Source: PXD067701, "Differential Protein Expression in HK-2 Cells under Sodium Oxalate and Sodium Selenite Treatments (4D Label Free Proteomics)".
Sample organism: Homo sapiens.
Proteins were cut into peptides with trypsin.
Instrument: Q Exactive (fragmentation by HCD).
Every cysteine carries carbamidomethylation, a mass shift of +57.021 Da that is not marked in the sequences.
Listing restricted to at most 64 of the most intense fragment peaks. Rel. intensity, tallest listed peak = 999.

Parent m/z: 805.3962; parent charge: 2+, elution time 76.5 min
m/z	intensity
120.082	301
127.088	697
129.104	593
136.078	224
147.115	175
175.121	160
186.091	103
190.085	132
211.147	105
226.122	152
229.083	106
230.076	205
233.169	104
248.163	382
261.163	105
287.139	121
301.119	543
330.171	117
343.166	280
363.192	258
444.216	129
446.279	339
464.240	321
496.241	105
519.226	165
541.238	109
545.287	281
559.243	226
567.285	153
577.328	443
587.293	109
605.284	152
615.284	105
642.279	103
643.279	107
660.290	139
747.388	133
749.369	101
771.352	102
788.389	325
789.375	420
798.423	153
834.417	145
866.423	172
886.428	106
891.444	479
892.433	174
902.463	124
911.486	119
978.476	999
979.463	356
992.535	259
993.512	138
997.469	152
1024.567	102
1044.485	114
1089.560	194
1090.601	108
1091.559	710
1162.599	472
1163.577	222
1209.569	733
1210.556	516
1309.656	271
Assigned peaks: 175.121: y1 +R | 446.279: y4 +GTL | 747.388: y6 +WD | 834.417: y7 +S | 891.444: y8 +G | 978.476: y9 +S | 1091.559: y10 +L | 1162.599: y11 +A | 1309.656: y12 +F | 301.119: b3 +DGQ | 519.226: b5 +FA | 615.284: b6-NH3 | 120.082: Imm-F
Proposed sequence: DGQFALSGSWDGTLR (0.99)
Mods: none; Precursor error: +15.3 ppm; Protein match: Small ribosomal subunit protein RACK1 (RACK1, P63244); Species: Homo sapiens; Cleavage: one end was not made by the enzyme; Residues the ladder does not order: D1-Q3, W10-D11, G12-L14